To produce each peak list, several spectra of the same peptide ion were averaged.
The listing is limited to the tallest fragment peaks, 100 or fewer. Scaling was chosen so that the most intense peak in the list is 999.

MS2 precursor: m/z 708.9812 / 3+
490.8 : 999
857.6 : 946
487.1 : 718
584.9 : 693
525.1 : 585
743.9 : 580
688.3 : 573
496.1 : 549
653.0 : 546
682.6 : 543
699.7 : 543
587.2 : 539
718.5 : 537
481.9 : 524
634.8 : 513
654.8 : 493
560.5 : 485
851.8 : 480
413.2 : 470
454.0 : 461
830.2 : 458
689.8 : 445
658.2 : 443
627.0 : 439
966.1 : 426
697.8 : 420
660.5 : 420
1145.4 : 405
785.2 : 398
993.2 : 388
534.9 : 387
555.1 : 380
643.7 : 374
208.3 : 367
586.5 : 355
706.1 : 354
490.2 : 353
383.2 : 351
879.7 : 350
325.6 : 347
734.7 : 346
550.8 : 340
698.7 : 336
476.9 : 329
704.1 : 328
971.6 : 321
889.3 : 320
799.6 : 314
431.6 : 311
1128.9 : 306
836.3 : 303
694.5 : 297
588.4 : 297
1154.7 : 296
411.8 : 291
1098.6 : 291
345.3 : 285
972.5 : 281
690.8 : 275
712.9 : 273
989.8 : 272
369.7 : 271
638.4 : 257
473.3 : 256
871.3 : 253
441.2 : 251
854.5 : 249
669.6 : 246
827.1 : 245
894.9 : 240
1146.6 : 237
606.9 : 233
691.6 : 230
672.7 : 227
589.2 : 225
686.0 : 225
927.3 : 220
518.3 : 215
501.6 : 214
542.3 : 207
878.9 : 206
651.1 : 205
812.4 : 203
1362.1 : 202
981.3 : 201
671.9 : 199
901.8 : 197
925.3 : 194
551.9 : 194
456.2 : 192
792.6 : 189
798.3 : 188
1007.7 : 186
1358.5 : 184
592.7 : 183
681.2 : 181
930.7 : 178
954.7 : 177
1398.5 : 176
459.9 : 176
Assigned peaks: 413.2 y3 +HEQ | 587.2 y5 +SS | 658.2 y6 +A | 971.6 y10 | 1145.4 y12 +SS | 688.3 y14++ +QT | 1007.7 y20++ | 325.6 b6++ | 490.8 b9++ +TQT | 1154.7 b11 +SS | 634.8 b13++ +GG | 734.7 b15++ +QA | 490.2 b15+++ | 925.3 b19++ | 989.8 b20++ +E | 660.5 b20+++ | 1146.6 y12 isotope
Hits:
* Q(-17.03)SGTRHTQTSSGGQAASSHEQ (0.99)
PTMs: cyclisation to pyroglutamate on Q1
Formula: C82H129N31O36
Explained intensity: 20%
Backbone bonds with an ion: 11 of 20

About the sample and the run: The sample comes from Escherichia coli. The peptide ions were fragmented by HCD. Fragment tolerance: 0.5 m/z.